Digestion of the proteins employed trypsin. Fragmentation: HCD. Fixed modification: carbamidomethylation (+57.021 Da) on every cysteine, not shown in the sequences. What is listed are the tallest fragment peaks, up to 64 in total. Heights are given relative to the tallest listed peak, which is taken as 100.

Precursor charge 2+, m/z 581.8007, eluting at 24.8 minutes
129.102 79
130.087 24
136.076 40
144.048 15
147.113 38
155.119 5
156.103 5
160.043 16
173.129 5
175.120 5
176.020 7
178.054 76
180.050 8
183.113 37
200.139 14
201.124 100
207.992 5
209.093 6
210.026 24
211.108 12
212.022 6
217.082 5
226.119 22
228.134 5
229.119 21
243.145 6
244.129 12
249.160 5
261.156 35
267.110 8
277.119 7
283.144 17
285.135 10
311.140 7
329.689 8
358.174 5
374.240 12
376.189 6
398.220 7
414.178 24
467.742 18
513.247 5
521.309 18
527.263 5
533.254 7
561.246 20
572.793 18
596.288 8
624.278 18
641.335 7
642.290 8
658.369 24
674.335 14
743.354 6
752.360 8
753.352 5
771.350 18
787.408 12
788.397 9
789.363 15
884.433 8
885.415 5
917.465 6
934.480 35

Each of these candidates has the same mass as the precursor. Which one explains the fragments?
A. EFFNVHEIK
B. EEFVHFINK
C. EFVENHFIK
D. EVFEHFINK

D, which is EVFEHFINK. Count of matched b and y ions: 2 for A, 8 for B, 6 for C and 13 for D.

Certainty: 99%
Marked peaks: {"201.124": "a2", "129.102": "y1-H2O", "147.113": "y1", "934.480": "y7", "261.156": "y2", "130.087": "y1-NH3", "658.369": "y5", "414.178": "internal FEH", "229.119": "b2", "561.246": "internal FEHF", "521.309": "y4", "624.278": "b5-H2O", "572.793": "precursor-H2O²⁺", "467.742": "y7²⁺", "771.350": "b6-H2O", "789.363": "b6", "200.139": "internal IN-CO", "787.408": "y6", "244.129": "y2-NH3", "211.108": "b2-H2O", "374.240": "y3", "285.135": "internal HF", "642.290": "b5", "329.689": "y5²⁺", "884.433": "b7-H2O", "267.110": "internal EH", "277.119": "internal FE", "398.220": "internal HFI", "376.189": "b3", "243.145": "y2-H2O", "527.263": "internal EHFI", "228.134": "internal IN", "513.247": "internal VFEH", "358.174": "b3-H2O"}